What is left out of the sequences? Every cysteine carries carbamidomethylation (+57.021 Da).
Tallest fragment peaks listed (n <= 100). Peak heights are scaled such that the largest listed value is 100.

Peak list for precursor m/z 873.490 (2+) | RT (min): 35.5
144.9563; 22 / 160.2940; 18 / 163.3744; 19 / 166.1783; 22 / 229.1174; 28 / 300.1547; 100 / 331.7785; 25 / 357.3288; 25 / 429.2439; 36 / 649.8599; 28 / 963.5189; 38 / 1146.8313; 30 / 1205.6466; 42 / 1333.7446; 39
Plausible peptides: unknown
Measured neutral mass: 1744.965 Da

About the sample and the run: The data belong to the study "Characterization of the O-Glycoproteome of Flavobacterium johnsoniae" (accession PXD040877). The specimen is from Flavobacterium johnsoniae UW101. The peptides come from proteins digested with trypsin. Recorded on Orbitrap Fusion Lumos.